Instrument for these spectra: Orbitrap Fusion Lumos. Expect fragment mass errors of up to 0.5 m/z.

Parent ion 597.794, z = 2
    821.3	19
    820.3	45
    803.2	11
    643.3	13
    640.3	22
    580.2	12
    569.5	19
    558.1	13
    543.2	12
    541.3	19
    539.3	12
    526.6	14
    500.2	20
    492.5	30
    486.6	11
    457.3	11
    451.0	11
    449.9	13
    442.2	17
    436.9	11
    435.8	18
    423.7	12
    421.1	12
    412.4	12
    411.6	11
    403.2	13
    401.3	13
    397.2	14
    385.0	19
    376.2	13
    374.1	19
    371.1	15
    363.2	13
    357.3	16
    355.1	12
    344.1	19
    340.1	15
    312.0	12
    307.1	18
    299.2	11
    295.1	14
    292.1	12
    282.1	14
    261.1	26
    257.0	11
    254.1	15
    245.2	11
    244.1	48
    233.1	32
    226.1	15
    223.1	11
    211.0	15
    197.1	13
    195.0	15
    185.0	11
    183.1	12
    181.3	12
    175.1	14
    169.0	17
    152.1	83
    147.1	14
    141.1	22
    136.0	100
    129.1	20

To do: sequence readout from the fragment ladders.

Given a precursor m/z of 597.794 and a charge of 2+, the neutral mass equals 1193.573 Da.

y fragments, read from the C-terminus, starting with one water and one proton (19.018):
y1 147.1: +128.1 = K/Q
y2 244.1: +97.0 = P
y3 357.3: +113.2 = L/I
y 543.2: +185.9 = a gap (could be W, or A + D, or E + G, or S + V, in either order)
y 640.3: +97.1 = P
y 821.3: +181.0 = a gap that this step does not resolve
Step from the final y ion to the whole peptide (MH+): 373.3 = a gap that this step does not resolve

b ions read from the N-terminal end; the starting point is a proton (1.007):
b2 211.0: +210.0 = a gap (could be L/I + P, in either order)
b3 374.1: +163.1 = Y

These steps get as far as [210.0 Da]Y[181.0 Da]P[185.9 Da]LP(K/Q), leaving the gaps open. Read L as L or I.

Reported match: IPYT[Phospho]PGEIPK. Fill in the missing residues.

IP weighs 210.137, for the gap of 210.0.
T[Phospho] weighs 181.014, for the gap of 181.0.
GE weighs 186.064, for the gap of 185.9.
The peptide's calculated mass is 1193.573 Da.

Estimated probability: 99%
Annotation: {"136.0": "immonium Y", "147.1": "y1", "183.1": "a2", "211.0": "b2", "226.1": "y2-H2O", "244.1": "y2", "357.3": "y3", "374.1": "b3", "457.3": "b4-H3PO4", "541.3": "y9++", "543.2": "y5", "640.3": "y6", "820.3": "b7-H2O", "821.3": "y7"}